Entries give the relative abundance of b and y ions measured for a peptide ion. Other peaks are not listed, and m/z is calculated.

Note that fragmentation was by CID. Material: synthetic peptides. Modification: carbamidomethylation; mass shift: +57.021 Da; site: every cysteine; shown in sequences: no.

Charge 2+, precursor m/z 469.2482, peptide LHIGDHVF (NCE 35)
m=166.086 i=7 y1+
m=251.150 i=66 b2+
m=265.155 i=10 y2+
m=337.174 i=40 b6++
m=364.234 i=31 b3+
m=386.709 i=100 b7++
m=402.214 i=4 y3+
m=412.706 i=37 y7++
m=421.256 i=1 b4+
m=517.241 i=1 y4+
m=536.283 i=4 b5+
m=574.262 i=29 y5+
m=673.342 i=45 b6+
m=687.346 i=75 y6+
m=772.410 i=4 b7+
m=824.405 i=1 y7+

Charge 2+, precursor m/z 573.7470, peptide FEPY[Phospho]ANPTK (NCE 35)
m=277.118 i=8 b2+
m=345.213 i=1 y3+
m=435.691 i=100 y7++
m=870.376 i=23 y7+

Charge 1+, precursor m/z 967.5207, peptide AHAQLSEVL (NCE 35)
m=408.199 i=4 b4+
m=521.283 i=13 b5+
m=608.315 i=6 b6+
m=688.388 i=1 y6+
m=737.358 i=26 b7+
m=759.425 i=2 y7+
m=836.426 i=100 b8+

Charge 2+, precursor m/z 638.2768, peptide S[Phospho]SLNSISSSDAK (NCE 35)
m=218.150 i=6 y2+
m=255.038 i=1 b2+
m=297.640 i=2 y6++
m=333.177 i=7 y3+
m=354.182 i=1 y7++
m=368.122 i=16 b3+
m=397.698 i=1 y8++
m=420.209 i=13 y4+
m=454.720 i=4 y9++
m=482.165 i=12 b4+
m=507.241 i=23 y5+
m=511.262 i=8 y10++
m=554.778 i=4 y11++
m=569.197 i=26 b5+
m=594.273 i=100 y6+
m=682.281 i=12 b6+
m=707.357 i=29 y7+
m=769.313 i=3 b7+
m=794.389 i=38 y8+
m=856.345 i=4 b8+
m=908.432 i=45 y9+
m=943.377 i=4 b9+
m=1021.516 i=2 y10+
m=1058.404 i=6 b10+
m=1129.441 i=4 b11+

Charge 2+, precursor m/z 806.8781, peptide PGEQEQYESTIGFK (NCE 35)
m=284.124 i=17 b3+
m=294.181 i=5 y2+
m=351.203 i=36 y3+
m=412.183 i=23 b4+
m=464.287 i=16 y4+
m=472.740 i=1 y8++
m=541.225 i=23 b5+
m=565.334 i=17 y5+
m=652.366 i=64 y6+
m=665.320 i=2 y11++
m=669.284 i=23 b6+
m=758.352 i=2 y13++
m=781.409 i=58 y7+
m=832.347 i=12 b7+
m=944.472 i=100 y8+
m=961.390 i=26 b8+
m=1048.422 i=9 b9+
m=1072.531 i=63 y9+
m=1149.469 i=7 b10+
m=1201.573 i=55 y10+
m=1262.554 i=7 b11+
m=1319.575 i=8 b12+
m=1329.632 i=21 y11+
m=1458.675 i=5 y12+
m=1466.643 i=5 b13+
m=1515.696 i=13 y13+